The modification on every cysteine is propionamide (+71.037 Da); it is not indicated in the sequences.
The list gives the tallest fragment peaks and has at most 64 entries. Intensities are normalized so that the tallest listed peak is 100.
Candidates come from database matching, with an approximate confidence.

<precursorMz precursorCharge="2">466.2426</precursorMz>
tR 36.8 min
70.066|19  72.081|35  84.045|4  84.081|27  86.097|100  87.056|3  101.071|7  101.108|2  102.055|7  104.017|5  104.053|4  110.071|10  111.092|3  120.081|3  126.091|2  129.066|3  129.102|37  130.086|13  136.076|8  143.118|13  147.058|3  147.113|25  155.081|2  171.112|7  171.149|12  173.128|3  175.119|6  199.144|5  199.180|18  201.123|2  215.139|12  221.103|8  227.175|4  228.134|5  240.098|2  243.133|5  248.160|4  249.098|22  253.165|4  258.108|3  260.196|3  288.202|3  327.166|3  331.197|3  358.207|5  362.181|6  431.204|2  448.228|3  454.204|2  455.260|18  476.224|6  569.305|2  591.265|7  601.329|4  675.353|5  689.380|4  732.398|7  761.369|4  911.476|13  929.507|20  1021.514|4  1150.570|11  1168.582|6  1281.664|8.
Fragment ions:
72.081	imm. V
86.097	imm. L/I
87.056	imm. N
143.118	a2
171.112	b2
175.119	y1
228.134	b3
455.260	b5
591.265	y5
761.369	y7
Potential peptides:
#1 VAGINACGR (probable)
Elemental formula: C37H66N14O12S; Monoisotopic mass: 930.4705 Da; Precursor mass error: +0.1 ppm; Intensity explained: 33%; Cleavages seen: 5 of 8; Source protein: Host cell factor 1 (HCFC1, P51610); Residues: 1866-1874; Observed mass: 930.471 Da

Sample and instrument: The material is from Homo sapiens. Sample details: strain: SH-SY5Y; material: cell lysate tryptic digest (pooled, untreated cells); treatment: none (unconverted control digest); dose: none. The digesting enzyme was trypsin. MS instrument: Q Exactive.